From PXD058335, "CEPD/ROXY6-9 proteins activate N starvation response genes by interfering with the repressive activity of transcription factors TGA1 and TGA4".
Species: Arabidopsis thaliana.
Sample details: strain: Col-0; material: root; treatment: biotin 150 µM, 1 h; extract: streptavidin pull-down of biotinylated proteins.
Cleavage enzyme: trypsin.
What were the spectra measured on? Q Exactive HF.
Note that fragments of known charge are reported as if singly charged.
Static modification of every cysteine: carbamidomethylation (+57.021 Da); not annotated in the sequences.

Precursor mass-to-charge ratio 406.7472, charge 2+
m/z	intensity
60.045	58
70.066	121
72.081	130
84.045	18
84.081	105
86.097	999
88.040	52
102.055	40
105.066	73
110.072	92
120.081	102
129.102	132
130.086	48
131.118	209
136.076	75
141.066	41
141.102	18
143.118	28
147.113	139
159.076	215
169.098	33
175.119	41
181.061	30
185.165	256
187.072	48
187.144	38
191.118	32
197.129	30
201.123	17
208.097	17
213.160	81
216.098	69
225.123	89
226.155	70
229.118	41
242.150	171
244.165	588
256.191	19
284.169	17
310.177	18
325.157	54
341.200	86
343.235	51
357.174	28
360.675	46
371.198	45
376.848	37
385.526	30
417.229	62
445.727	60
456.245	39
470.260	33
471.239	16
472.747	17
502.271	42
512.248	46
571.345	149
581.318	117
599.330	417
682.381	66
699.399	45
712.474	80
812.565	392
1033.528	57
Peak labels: imm(L/I) at 86.10; y2 at 244.17; b2 at 242.15; y5 at 571.35; y1 at 147.11; y1-H2O at 129.10; imm(V) at 72.08; imm(P) at 70.07; imm(K-NH3) at 84.08; b2-NH3 at 225.12; y6-H2O^2+ at 341.20; y2-H2O at 226.16; y6-NH3 at 682.38; y3 at 343.24; y1-NH3 at 130.09; y6 at 699.40; internal EV at 229.12; imm(E) at 102.06; internal QEVV at 456.25; b4 at 470.26; internal VP at 197.13; internal QEV at 357.17; imm(E-H2O) at 84.05; internal EV-CO at 201.12
Top candidate: LQEVVPK - 99%
Modifications: none; Precursor mass error: -0.6 ppm; Backbone bonds with an ion: 5 of 6; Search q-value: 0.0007; Order not fixed by the main ion series: E3-V4